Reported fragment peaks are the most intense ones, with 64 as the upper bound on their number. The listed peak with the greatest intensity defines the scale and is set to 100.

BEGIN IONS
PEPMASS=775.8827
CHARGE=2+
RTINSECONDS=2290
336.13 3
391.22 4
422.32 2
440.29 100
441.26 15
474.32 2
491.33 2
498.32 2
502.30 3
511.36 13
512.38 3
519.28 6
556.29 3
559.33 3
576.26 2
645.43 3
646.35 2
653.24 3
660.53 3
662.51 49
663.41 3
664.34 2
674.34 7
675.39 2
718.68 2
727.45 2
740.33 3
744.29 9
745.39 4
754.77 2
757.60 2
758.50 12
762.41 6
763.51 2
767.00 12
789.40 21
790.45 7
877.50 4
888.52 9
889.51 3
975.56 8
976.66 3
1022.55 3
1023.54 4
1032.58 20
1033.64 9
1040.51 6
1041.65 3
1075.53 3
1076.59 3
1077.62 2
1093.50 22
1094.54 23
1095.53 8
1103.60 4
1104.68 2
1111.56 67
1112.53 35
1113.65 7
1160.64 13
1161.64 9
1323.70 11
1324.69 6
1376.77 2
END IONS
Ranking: {"NIYGAGSVDYAPPAR": 0.99}
PTMs: none; Calculated mass: 1549.7525 Da; Bond coverage: 11 of 14; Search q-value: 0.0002; Observed mass: 1549.751 Da; Residues the ladder does not order: N1-I2, P12-A14
Marked peaks: 391.22 is b3, 422.32 is y4-18, 440.29 is y4, 441.26 is y4 isotope, 491.33 is a5, 502.30 is b5-17, 511.36 is y5, 512.38 is y5 isotope, 519.28 is b5, 559.33 is b6-17, 576.26 is b6, 645.43 is b7-18, 662.51 is y13(2+), 663.41 is b7, 674.34 is y6, 675.39 is y6 isotope, 744.29 is b8-18, 762.41 is b8, 763.51 is b8 isotope, 767.00 is precursor-18(2+), 789.40 is y7, 790.45 is y7 isotope, 877.50 is b9, 888.52 is y8, 889.51 is y8 isotope, 975.56 is y9, 976.66 is y9 isotope, 1022.55 is b10-18, 1023.54 is b10-17, 1032.58 is y10, 1033.64 is y10 isotope, 1040.51 is b10, 1041.65 is b10 isotope, 1093.50 is b11-18, 1094.54 is b11-17, 1095.53 is b11-17 isotope, 1103.60 is y11, 1104.68 is y11 isotope, 1111.56 is b11, 1112.53 is b11 isotope, 1160.64 is y12, 1161.64 is y12 isotope, 1323.70 is y13, 1324.69 is y13 isotope, 1376.77 is b14

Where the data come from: Conditions of this sample: run type: fraction series; organism: Methanosaeta and Candidatus Velamenicoccus archaeovorus (enrichment culture); material: cells; medium: methanogenic medium with limonene as carbon source; extract: 10 000 S pellet (10kS cells); fraction: gel slice 01. The sample was digested using trypsin. Which instrument and fragmentation? LTQ Orbitrap Velos and CID. Expect fragment mass errors of up to 0.5 m/z.